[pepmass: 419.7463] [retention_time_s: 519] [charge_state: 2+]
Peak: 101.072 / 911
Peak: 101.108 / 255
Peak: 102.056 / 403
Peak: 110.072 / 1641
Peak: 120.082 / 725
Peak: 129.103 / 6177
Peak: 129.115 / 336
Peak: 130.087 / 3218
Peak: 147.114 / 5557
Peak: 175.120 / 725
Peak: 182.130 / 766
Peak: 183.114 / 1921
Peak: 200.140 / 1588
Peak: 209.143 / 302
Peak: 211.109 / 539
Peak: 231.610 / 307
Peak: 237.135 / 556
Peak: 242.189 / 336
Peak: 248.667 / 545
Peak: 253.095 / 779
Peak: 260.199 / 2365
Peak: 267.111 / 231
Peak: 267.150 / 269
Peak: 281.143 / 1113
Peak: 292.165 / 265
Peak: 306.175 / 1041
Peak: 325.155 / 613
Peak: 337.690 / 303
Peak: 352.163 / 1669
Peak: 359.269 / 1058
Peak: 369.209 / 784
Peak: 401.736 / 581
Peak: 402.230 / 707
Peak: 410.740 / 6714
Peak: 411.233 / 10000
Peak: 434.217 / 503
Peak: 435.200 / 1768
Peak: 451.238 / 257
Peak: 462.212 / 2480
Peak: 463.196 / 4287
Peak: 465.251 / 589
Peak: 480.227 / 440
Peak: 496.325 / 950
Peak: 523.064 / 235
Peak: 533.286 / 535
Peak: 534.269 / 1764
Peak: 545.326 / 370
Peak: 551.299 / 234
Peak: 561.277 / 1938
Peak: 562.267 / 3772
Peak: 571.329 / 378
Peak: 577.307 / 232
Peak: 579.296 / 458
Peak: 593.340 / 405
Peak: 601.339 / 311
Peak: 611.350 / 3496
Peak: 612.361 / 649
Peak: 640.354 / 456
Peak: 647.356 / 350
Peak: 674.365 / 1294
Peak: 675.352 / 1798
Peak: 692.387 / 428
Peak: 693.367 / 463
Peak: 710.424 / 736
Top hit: QVDHVLK
How sure: near certain, 99%
Close rivals: none in contention
Cleavages seen: 6 of 6 | Protein match: Phenylacetate-coenzyme A ligase (SAMN02745219_00225, A0A1M6APC6)
Marked peaks: 101.072 -> a1, 101.108 -> imm K, 110.072 -> imm H, 129.103 -> y1-H2O, 130.087 -> y1-NH3, 147.114 -> y1, 200.140 -> a2, 209.143 -> HV-CO internal, 211.109 -> b2-NH3, 231.610 -> b4-H2O++, 237.135 -> HV internal, 242.189 -> y2-H2O, 248.667 -> y4++, 253.095 -> DH internal, 260.199 -> y2, 281.143 -> b5-H2O++, 306.175 -> y5++, 325.155 -> b3-H2O, 337.690 -> b6-H2O++, 352.163 -> VDH internal, 359.269 -> y3, 410.740 -> precursor-H2O++, 411.233 -> precursor-NH3++, 462.212 -> b4-H2O, 463.196 -> b4-NH3, 465.251 -> DHVL internal, 480.227 -> b4, 496.325 -> y4, 551.299 -> a5, 561.277 -> b5-H2O, 562.267 -> b5-NH3, 579.296 -> b5, 593.340 -> y5-H2O, 611.350 -> y5, 674.365 -> b6-H2O, 675.352 -> b6-NH3, 692.387 -> b6, 710.424 -> y6

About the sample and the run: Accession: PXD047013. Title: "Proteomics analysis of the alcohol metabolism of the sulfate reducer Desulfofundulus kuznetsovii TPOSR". This sample is of Desulfofundulus sp. TPOSR origin. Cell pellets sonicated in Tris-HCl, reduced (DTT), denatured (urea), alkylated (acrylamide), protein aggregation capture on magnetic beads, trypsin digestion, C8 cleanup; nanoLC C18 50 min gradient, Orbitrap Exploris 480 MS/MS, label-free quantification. Experimental condition: strain: TPOSR (DSM 110707); genome: GCF_011393055.1; material: cells; treatment: methanol (20 mM) as electron donor; time: mid-exponential phase. Protease for the digest: trypsin. Note that the data were acquired on Orbitrap Exploris 480 with HCD fragmentation.